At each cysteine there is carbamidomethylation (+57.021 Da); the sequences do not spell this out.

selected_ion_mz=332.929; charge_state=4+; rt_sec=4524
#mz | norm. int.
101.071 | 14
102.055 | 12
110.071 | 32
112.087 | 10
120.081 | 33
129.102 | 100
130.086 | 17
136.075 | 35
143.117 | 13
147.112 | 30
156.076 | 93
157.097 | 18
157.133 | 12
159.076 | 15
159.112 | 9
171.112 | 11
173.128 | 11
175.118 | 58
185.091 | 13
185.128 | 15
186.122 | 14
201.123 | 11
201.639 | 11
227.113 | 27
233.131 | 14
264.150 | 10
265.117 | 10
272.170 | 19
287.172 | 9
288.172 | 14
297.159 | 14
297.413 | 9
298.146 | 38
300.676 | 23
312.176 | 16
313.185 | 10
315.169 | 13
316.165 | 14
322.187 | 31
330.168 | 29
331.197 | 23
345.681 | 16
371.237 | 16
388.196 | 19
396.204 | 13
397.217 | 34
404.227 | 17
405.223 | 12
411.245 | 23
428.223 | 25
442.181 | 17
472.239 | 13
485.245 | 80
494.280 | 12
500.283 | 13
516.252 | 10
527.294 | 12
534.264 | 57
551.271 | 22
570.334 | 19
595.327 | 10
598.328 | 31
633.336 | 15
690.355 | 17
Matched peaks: y1 = 175.118, immonium H = 110.071, y5++ = 330.168, y3 = 411.245, y2 = 312.176, b4 = 472.239, y4-CH4SO = 494.280, immonium R-NH3 = 112.087, y5-CH4SO = 595.327
Best match: IKDDVVTM[Oxidation]VHR
Confidence: 0.90
Theoretical neutral mass: 1327.6918 Da | Intensity explained: 14% | Bond coverage: 5 of 10 | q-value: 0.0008 | Neutral mass: 1327.687 Da | Order not shown by the fragments: I1-D4, T7-M8

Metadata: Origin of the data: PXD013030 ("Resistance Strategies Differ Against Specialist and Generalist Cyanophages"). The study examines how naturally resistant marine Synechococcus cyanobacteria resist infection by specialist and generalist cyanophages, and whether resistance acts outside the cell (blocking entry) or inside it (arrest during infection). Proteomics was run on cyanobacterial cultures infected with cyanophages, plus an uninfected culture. Recorded for this sample: organism: Synechococcus; treatment: cyanophage infection. Digestion enzyme: trypsin. Fragmentation was carried out by HCD, with Q Exactive as the instrument.